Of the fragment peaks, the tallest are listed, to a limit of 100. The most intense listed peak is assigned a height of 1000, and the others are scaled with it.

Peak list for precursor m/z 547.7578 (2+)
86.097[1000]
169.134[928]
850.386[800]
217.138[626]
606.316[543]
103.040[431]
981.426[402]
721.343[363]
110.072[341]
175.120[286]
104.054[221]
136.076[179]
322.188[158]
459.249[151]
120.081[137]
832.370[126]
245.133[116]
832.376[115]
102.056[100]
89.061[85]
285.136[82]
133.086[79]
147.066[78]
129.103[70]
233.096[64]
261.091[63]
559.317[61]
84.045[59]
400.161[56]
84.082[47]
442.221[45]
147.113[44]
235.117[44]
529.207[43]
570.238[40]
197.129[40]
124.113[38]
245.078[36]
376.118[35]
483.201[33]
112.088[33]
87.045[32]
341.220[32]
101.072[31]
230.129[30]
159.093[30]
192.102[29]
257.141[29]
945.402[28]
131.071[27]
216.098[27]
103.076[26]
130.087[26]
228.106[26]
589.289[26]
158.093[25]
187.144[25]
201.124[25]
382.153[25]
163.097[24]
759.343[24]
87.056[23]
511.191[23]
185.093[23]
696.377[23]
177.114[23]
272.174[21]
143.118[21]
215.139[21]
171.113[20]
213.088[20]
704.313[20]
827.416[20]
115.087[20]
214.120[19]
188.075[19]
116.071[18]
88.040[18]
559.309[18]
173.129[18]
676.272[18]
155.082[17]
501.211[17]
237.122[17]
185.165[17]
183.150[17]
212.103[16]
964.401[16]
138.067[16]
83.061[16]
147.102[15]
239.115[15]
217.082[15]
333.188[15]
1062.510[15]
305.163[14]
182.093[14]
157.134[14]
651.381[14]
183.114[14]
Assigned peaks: 175.120 y1 +R; 322.188 y2 +F; 459.249 y3 +H; 606.316 y4 +F; 721.343 y5 +D; 850.386 y6 +E; 981.426 y7 +M; 245.133 b2 +LM; 158.093 y1-NH3; 305.163 y2-NH3; 442.221 y3-NH3; 589.289 y4-NH3; 704.313 y5-NH3; 832.376 y6-H2O; 964.401 y7-NH3; 217.138 a2; 217.082 int(ED-CO); 233.096 int(ME-CO); 245.078 int(ED); 257.141 int(FH-CO); 261.091 int(ME); 285.136 int(FH); 376.118 int(MED); 400.161 int(DFH); 529.207 int(EDFH); 84.045 E-H2O immonium; 86.097 L/I immonium; 88.040 D immonium; 102.056 E immonium; 104.054 M immonium; 110.072 H immonium; 112.088 R-NH3 immonium; 120.081 F immonium
Possible sequences:
1) LMEDFHFR, probability 0.99
Modified residues: none
Chemical formula: C50H71N13O13S
Theoretical neutral mass: 1093.5015 Da
Precursor mass error: -0.4 ppm
Bonds covered: 7 of 7
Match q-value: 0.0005
Protein: Catalase (katE, A0ABY3ZCM1)
Location: 46-53
Species: Streptomyces rimosus
Neutral mass: 1093.501 Da
Termini: one end was not made by the enzyme
Residues whose order the peaks leave open: none

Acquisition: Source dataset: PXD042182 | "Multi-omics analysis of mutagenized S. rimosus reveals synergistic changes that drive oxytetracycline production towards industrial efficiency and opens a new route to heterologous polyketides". Species: Streptomyces rimosus subsp. rimosus. Sample conditions: material: cells. Proteins were proteolysed with trypsin. Mass spectrometer used: Q Exactive HF. Processing: isotope clusters collapsed and converted to charge 1; other peaks left as measured.